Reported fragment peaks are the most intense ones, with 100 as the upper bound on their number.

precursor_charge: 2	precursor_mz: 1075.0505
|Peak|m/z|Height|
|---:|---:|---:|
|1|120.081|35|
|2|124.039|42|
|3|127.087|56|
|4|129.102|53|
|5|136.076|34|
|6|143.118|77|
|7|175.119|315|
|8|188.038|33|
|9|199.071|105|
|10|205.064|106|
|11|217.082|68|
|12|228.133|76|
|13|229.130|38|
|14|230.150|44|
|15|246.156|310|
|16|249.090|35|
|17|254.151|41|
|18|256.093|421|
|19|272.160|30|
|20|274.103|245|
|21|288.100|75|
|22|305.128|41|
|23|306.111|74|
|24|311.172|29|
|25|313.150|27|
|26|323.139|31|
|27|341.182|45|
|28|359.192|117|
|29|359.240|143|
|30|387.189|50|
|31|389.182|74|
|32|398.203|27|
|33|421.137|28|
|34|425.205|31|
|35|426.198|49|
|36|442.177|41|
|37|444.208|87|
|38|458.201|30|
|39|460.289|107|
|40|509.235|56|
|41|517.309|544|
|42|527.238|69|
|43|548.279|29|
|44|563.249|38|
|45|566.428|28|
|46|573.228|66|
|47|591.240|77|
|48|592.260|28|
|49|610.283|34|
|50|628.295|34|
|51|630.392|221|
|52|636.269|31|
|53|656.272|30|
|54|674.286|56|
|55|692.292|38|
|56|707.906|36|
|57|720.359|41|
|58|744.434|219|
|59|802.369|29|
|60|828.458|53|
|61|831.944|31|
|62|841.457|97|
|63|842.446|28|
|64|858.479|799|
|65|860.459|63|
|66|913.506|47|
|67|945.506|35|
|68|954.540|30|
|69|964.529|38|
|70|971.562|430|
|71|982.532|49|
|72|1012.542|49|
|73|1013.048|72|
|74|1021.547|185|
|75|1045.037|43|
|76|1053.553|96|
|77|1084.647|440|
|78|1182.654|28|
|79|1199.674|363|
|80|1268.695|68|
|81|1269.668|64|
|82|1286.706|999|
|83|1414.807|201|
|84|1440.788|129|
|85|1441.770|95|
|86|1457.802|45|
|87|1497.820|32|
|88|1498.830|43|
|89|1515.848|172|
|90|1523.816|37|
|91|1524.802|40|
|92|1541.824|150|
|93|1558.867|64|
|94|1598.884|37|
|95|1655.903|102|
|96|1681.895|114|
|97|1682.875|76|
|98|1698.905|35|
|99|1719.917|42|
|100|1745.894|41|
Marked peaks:
y1 175.119
y2 246.156
y3 359.240
y4 460.289
y5 517.309
y6 630.392
y7 744.434
y8 858.479
y9 971.562
y10 1084.647
y11 1199.674
y12 1286.706
y13 1457.802
y14 1558.867
b2 217.082
b3 274.103
b4 387.189
b5 444.208
b6 591.240
b7 692.292
y2-NH3 229.130
y8-NH3 841.457
y9-NH3 954.540
y11-NH3 1182.654
y12-H2O 1268.695
y13-NH3 1440.788
y14-NH3 1541.824
y16-CH4SO 1698.905
y16-NH3 1745.894
b2-H2O 199.071
b3-H2O 256.093
b5-H2O 426.198
b6-H2O 573.228
b7-CH4SO 628.295
b7-H2O 674.286
a4 359.192
a6 563.249
int(GM[Oxidation]) 205.064
int(IN) 228.133
int(M[Oxidation]T) 249.090
int(TGI-H2O) 254.151
int(TGI) 272.160
int(GM[Oxidation]T-H2O) 288.100
int(GM[Oxidation]T) 306.111
Candidates:
1. DTGIGM[Oxidation]TK[Carbamyl]SDLINNLGTIAR (90%)
Modifications: oxidation on M6 and carbamylation on K8; Chemical formula: C88H153N27O33S; Error: +0.9 ppm; Matched intensity: 71%; Bond coverage: 18 of 19

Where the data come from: Digestion enzyme: trypsin.